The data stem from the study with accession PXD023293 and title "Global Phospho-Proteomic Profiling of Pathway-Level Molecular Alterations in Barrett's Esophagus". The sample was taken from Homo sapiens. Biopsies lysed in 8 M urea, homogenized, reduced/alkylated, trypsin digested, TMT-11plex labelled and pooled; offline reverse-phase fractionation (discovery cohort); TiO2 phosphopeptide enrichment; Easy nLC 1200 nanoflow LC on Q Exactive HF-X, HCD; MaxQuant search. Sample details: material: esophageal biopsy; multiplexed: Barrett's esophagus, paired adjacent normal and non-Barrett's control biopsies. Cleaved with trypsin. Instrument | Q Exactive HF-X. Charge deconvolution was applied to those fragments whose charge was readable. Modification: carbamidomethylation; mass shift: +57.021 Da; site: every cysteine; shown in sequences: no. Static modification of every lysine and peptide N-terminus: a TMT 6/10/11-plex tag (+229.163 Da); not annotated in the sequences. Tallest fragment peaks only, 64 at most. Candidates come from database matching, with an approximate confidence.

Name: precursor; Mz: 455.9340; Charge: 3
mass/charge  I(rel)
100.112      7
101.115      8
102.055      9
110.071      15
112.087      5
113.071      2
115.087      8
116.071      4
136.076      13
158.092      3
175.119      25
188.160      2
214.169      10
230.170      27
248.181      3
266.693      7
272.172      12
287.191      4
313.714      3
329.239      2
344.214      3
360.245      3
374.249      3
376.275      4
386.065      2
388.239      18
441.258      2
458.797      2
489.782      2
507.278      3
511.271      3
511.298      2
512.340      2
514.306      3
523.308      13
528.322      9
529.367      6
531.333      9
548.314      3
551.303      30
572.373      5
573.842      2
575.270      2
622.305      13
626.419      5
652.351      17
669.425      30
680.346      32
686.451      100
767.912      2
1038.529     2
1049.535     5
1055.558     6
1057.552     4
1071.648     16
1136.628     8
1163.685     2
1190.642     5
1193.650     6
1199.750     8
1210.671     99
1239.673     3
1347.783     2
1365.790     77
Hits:
#1 GTYEPGKR [confident]
Modified residues: only the fixed ones
Mass error: -1.2 ppm
Bonds covered: 6 of 7
Peaks accounted for:
102.055,immonium E
112.087,immonium R-NH3
136.076,immonium Y
158.092,y1-NH3
175.119,y1
230.170,intact tag
266.693,y2^2
287.191,b1
360.245,a2
388.239,b2
489.782,y6^2
512.340,int PGK
523.308,a3
551.303,b3
572.373,y3-NH3
652.351,a4
669.425,y4-NH3
680.346,b4
686.451,y4
1365.790,prec